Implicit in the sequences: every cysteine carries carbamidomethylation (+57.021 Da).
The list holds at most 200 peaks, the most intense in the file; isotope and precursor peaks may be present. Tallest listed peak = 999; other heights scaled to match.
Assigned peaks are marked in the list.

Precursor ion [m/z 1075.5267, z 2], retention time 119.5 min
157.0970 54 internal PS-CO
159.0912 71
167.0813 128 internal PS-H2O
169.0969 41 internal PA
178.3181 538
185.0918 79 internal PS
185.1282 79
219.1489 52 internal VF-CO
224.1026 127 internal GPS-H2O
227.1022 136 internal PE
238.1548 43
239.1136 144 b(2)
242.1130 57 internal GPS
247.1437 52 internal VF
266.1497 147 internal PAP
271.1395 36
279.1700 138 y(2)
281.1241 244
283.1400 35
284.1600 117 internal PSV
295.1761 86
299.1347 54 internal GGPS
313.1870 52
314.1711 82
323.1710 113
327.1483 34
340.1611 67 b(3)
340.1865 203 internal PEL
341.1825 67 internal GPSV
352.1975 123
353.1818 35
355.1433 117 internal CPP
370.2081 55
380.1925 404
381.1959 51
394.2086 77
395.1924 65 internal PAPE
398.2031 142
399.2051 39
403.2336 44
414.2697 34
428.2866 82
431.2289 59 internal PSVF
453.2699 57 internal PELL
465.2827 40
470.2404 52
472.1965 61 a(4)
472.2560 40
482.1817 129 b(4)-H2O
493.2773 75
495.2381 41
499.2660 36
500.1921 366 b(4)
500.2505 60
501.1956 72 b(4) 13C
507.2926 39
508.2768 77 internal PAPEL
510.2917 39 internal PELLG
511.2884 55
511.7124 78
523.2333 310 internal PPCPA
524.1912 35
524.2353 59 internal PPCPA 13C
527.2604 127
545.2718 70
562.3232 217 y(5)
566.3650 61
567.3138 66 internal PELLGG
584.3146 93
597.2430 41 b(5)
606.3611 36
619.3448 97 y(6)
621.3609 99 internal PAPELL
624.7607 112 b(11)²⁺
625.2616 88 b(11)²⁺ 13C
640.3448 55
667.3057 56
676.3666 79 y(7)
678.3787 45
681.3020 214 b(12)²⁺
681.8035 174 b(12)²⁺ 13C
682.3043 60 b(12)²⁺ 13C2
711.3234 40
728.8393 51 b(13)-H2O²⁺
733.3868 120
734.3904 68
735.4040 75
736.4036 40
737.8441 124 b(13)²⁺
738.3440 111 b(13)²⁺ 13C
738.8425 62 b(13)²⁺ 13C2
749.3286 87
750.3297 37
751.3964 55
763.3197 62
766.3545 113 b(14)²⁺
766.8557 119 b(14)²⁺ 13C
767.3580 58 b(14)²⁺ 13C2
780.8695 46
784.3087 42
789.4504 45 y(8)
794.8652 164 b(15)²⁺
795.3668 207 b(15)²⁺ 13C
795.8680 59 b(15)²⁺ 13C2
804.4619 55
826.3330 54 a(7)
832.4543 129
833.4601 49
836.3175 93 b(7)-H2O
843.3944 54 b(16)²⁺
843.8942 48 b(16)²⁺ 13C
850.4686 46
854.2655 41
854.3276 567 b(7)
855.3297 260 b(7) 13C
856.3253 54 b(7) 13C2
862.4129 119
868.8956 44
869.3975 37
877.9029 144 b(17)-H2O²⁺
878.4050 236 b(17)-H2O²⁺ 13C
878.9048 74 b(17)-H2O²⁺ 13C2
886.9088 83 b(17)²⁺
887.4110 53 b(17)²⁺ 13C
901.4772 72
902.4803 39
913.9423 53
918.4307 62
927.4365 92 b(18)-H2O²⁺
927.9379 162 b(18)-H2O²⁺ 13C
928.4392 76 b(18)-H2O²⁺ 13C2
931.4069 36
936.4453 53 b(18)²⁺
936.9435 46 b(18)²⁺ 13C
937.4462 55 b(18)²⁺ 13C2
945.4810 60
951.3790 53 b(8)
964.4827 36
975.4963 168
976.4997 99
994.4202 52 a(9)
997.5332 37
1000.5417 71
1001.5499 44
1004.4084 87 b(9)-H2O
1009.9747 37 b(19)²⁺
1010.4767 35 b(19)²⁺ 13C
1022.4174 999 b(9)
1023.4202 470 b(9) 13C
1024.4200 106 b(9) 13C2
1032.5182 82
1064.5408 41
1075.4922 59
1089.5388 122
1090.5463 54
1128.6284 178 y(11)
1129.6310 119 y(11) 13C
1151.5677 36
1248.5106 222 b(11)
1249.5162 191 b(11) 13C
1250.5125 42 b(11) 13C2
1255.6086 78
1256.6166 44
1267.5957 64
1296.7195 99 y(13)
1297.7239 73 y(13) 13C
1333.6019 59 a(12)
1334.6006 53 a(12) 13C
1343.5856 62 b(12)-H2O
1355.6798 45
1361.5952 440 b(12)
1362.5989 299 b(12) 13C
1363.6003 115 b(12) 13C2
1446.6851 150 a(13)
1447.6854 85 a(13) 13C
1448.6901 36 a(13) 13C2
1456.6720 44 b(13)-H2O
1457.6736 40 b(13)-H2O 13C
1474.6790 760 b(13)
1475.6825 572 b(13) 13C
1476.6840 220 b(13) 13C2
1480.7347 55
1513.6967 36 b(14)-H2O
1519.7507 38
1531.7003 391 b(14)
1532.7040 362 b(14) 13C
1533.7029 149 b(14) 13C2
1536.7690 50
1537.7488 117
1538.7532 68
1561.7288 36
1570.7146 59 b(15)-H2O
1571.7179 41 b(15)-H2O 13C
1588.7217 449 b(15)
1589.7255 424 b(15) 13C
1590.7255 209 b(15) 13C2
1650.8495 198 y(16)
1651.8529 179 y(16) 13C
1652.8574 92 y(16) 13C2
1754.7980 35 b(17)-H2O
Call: THTCPPCPAPELLGGPSVFL
ID confidence: very high, 99%
Theoretical neutral mass: 2149.0336 Da; Matched intensity: 71%; Cleavages seen: 16 of 19; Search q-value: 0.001; Precursor neutral mass: 2149.039 Da; Cleavage: one end was not made by the enzyme; Residues whose order the peaks leave open: T1-H2, P6-C7, P10-E11

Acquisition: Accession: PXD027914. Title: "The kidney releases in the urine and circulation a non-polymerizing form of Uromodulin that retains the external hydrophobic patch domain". organism=Homo sapiens. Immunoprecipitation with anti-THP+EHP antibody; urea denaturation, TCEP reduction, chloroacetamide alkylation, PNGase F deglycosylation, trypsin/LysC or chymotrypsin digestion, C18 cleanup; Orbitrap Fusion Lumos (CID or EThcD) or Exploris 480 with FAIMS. Sample details: method: Orbitrap Fusion Lumos, trypsin digest, EThcD. Enzymatic digestion was performed using trypsin. Fragmentation method: HCD.